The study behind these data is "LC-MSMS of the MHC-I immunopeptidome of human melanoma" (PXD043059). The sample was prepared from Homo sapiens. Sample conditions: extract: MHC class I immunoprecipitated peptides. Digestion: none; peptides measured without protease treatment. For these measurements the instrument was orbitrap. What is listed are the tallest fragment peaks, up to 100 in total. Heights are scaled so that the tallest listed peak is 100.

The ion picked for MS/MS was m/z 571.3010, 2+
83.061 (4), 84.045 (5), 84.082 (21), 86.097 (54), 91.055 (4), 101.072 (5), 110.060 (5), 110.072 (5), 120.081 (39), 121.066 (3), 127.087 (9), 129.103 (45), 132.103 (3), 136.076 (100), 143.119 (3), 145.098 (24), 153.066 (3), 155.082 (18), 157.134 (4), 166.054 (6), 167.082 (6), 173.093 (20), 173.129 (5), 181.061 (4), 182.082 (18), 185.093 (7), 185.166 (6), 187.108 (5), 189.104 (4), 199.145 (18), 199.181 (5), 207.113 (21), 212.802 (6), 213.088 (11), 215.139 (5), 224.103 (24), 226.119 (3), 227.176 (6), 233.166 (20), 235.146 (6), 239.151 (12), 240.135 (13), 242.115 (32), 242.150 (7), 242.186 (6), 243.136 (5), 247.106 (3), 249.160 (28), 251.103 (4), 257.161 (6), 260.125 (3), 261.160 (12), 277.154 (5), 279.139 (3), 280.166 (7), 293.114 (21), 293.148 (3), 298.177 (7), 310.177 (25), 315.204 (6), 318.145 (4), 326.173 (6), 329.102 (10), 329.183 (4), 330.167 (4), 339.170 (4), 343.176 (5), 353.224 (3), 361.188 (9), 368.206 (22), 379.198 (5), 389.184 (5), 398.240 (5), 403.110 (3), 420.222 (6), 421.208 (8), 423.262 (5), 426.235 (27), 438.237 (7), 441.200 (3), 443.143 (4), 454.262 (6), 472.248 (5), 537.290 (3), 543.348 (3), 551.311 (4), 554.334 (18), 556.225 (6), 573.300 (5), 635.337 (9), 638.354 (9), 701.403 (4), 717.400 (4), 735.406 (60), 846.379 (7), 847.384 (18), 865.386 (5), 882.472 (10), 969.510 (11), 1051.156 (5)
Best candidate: ATSFPSLQKY
Probability correct: 0.99
Molecular formula: C53H80N12O16
Calculated monoisotopic mass: 1140.5815 Da
Explained intensity: 54%
Bond coverage: 7 of 9
Protein: Zinc finger homeobox protein 4 (ZFHX4, Q86UP3)
Observed mass: 1140.587 Da
Stretches of unproven order: A1-T2, S6-L7
Identified fragments: Q-NH3 immonium (84.05) | K-NH3 immonium (84.08) | L/I immonium (86.10) | Q immonium (101.07) | F immonium (120.08) | Y immonium (136.08) | a2+ (145.10) | b2-H2O+ (155.08) | internal-PS-H2O (167.08) | b2+ (173.09) | y1+ (182.08) | internal-PS (185.09) | b3-H2O+ (242.12) | internal-LQ (242.15) | internal-QK (257.16) | b3+ (260.13) | internal-PSL-H2O (280.17) | y2-NH3+ (293.15) | internal-PSL (298.18) | y2+ (310.18) | internal-SLQ (329.18) | y6++ (368.21) | b4-H2O+ (389.18) | y3-H2O+ (420.22) | y3-NH3+ (421.21) | internal-PSLQ (426.24) | y3+ (438.24) | b9-NH3++ (472.25) | internal-PSLQK (554.33) | y5+ (638.35) | y6-H2O+ (717.40) | y6+ (735.41) | y7+ (882.47) | y8+ (969.51)